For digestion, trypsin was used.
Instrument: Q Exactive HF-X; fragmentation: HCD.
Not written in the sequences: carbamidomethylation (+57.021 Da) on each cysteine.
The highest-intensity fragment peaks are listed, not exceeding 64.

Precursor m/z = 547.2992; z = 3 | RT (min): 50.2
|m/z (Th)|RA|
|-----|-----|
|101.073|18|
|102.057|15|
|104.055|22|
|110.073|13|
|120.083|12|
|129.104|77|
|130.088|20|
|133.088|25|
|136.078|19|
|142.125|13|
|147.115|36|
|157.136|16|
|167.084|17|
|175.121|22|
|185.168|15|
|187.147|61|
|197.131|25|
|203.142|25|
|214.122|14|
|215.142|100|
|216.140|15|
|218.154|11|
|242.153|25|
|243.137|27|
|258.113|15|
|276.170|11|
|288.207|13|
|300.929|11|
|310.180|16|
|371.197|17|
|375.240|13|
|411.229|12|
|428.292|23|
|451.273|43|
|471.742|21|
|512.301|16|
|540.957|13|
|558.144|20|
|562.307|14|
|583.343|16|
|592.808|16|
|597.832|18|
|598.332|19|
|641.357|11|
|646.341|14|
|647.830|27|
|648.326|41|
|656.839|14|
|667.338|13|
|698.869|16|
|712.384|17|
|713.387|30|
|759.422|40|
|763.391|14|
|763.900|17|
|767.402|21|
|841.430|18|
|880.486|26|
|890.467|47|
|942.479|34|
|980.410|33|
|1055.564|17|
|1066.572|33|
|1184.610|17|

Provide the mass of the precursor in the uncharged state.
Neutral mass: 1638.876 Da; formula: (m/z − 1.00728) × 3.

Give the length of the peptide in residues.
14 residues in total.

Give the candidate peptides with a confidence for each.
ITIQELTEEAHVTR
How sure: 0.99

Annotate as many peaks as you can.
y_1 at 175.12 | y_2 at 276.17 | y_3 at 375.24 | y_4 at 512.30 | y_5 at 583.34 | y_6 at 712.38 | y_7 at 841.43 | y_8 at 942.48 | y_8++ at 471.74 | y_9 at 1055.56 | y_10 at 1184.61 | y_10++ at 592.81 | y_11++ at 656.84 | y_12++ at 713.39 | y_13++ at 763.90 | b_2 at 215.14 | y_11-H2O++ at 647.83 | y_11-NH3++ at 648.33 | b_2-H2O at 197.13 | a_2 at 187.15 | internal IQE at 371.20 | imm Q at 101.07 | imm E at 102.06 | imm H at 110.07
Probable second peptide in the scan: LEDSKWLENLTYK/3 at m/z 546.96, with y_1 at 147.12 | b_2 at 243.14 | y_2 at 310.18 | y_3 at 411.23 | y_6 at 767.40 | y_7 at 880.49 | y_8 at 1066.57